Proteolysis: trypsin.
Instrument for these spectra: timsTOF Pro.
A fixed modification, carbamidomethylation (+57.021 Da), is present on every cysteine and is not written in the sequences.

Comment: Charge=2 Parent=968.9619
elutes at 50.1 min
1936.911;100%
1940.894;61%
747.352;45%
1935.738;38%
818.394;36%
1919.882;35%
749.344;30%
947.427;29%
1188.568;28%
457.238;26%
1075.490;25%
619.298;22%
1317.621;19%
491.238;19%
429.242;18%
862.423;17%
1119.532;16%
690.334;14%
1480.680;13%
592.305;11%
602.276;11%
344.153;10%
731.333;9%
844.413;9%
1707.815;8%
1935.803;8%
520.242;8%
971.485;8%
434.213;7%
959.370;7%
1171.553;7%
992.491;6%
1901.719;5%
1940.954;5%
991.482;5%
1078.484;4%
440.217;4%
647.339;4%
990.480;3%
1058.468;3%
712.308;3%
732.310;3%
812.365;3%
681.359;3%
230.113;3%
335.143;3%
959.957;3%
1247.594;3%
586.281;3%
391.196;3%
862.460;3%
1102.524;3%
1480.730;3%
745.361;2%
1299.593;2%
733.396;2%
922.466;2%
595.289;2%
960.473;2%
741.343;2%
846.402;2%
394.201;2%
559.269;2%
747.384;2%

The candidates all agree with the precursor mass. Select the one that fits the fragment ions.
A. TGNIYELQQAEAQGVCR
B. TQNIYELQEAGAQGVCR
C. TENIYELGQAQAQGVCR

Answer: B
b and y ions that find a matching peak: 6 for A, 21 for B and 8 for C.

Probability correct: 99%
Fragment assignments:
230.113 → b2+
335.143 → y2+
344.153 → b3+
391.196 → NIY internal
429.242 → a4+
434.213 → y3+
440.217 → b4-NH3+
457.238 → b4+
491.238 → y4+
520.242 → NIYE internal
586.281 → y11-NH3++
602.276 → y5-NH3+
619.298 → y5+
690.334 → y6+
731.333 → b6-H2O+
732.310 → b6-NH3+
747.352 → y7+
749.344 → b6+
818.394 → y8+
844.413 → b7-H2O+
862.423 → b7+
947.427 → y9+
959.957 → prec-H2O++
990.480 → b8+
1058.468 → y10-NH3+
1075.490 → y10+
1102.524 → b9-NH3+
1119.532 → b9+
1171.553 → y11-NH3+
1188.568 → y11+
1247.594 → b11+
1299.593 → y12-H2O+
1317.621 → y12+
1480.680 → y13+
1707.815 → y15+
1936.911 → prec+